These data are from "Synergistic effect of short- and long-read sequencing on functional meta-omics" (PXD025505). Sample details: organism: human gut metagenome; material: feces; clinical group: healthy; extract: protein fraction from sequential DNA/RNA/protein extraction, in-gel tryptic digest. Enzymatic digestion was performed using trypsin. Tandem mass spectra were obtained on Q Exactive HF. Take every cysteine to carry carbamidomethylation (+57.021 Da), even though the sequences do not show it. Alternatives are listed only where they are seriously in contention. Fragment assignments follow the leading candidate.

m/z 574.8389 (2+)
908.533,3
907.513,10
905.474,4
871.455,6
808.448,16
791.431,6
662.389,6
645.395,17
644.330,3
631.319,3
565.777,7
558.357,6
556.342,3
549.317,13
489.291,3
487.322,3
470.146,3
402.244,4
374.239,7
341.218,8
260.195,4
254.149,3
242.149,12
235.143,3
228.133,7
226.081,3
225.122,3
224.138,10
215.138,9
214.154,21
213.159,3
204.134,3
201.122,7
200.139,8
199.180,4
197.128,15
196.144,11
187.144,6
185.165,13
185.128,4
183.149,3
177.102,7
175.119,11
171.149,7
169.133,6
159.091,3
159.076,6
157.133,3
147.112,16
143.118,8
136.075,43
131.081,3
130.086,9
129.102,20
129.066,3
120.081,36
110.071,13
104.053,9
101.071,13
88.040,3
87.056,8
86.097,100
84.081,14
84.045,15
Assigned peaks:
147.112	y1
260.195	y2
374.239	y3
487.322	y4
558.357	y5
645.395	y6
808.448	y7
907.513	y8
242.149	b2
341.218	b3
129.102	y1-H2O
130.086	y1-NH3
791.431	y7-NH3
224.138	b2-H2O
225.122	b2-NH3
644.330	b6-H2O
871.455	b8-H2O
101.071	a1
214.154	a2
131.081	internal SA-CO
157.133	internal AL-CO
159.076	internal SA
185.128	internal AL
185.165	internal LV-CO
200.139	internal LN-CO
213.159	internal LV
228.133	internal LN
84.045	imm(Q-NH3)
84.081	imm(K-NH3)
86.097	imm(L/I)
87.056	imm(N)
136.075	imm(Y)
First choice: QLVYSALNIK
Est. probability: 99%
Chemical formula: C53H89N13O15; Calculated monoisotopic mass: 1147.6601 Da; Mass error: +2.7 ppm; Cleavages seen: 8 of 9